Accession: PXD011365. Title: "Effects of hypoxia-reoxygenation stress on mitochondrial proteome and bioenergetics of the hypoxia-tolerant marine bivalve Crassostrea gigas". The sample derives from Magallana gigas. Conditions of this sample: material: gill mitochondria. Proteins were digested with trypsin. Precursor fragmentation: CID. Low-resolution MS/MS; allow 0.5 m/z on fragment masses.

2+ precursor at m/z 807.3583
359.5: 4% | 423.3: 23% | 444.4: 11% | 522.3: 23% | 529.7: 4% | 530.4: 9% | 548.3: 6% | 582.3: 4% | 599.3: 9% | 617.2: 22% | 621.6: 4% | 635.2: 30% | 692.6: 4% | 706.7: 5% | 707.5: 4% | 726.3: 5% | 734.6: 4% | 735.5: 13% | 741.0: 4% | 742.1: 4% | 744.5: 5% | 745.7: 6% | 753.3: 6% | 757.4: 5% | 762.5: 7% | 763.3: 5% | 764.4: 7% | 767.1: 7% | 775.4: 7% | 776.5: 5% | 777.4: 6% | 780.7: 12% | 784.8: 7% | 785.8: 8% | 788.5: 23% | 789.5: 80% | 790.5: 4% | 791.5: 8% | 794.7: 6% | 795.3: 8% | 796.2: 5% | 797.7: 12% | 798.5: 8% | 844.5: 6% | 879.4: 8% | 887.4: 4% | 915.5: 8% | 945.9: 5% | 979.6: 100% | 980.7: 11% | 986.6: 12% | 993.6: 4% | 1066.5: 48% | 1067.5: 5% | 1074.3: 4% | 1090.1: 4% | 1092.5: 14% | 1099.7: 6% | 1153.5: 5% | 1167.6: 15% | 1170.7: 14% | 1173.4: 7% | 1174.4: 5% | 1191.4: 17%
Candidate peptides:
- DDDTTSPFNVVTM[Oxidation]R | near certain, 99%
Modifications: oxidation on M13
Formula: C66H104N18O27S
Cleavages seen: 7 of 13
Order not shown by the fragments: D1-T4, P7-F8, T12-R14
Ions assigned: {"y3": 423.3, "y4": 522.3, "b5": 548.3, "b6-H2O": 617.2, "b6": 635.2, "y6": 735.5, "b8": 879.4, "y8": 979.6, "y8 isotope": 980.7, "b9": 993.6, "y9": 1066.5, "y9 isotope": 1067.5, "b10": 1092.5, "y10": 1167.6, "b11": 1191.4}